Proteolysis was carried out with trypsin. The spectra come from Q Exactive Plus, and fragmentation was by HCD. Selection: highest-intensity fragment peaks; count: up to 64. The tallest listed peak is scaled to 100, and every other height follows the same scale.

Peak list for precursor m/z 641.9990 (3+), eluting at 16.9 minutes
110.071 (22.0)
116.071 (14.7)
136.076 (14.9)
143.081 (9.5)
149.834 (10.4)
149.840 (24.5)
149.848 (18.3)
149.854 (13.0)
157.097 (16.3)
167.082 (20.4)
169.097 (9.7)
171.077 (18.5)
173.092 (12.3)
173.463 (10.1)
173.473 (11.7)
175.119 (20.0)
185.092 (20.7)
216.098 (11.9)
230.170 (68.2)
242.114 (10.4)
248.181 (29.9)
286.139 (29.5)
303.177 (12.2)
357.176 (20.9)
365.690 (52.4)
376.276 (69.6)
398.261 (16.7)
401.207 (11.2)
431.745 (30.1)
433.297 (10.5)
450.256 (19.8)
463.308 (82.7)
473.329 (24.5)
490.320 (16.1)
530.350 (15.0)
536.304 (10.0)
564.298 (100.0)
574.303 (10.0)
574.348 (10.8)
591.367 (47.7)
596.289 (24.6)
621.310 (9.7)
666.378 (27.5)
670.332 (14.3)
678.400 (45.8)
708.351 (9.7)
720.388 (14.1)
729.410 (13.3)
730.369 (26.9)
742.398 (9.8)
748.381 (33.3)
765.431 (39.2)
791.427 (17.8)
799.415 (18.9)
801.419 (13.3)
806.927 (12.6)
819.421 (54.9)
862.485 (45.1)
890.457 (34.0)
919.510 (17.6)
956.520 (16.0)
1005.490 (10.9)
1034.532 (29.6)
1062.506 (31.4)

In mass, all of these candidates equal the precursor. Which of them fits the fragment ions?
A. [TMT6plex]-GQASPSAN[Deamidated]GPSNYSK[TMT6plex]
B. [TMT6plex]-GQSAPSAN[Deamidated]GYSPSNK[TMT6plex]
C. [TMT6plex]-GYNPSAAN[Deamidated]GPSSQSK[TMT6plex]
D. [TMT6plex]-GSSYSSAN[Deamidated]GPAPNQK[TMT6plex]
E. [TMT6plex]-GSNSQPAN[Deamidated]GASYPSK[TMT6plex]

Candidate C.

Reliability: high
Identified fragments: 136.08: Y immonium, 143.08: int(AA), 157.10: int(PS-CO), 167.08: int(PS-H2O), 185.09: int(PS), 216.10: int(SQ), 230.17: tag ion, 242.11: int(GPS), 376.28: y1, 431.75: y6++, 450.26: b2, 463.31: y2, 536.30: a3, 564.30: b3, 591.37: y3, 678.40: y4, 720.39: a5, 730.37: b5-H2O, 748.38: b5, 765.43: y5, 791.43: a6, 819.42: b6, 862.49: y6, 890.46: b7, 919.51: y7, 1005.49: b8, 1034.53: y8, 1062.51: b9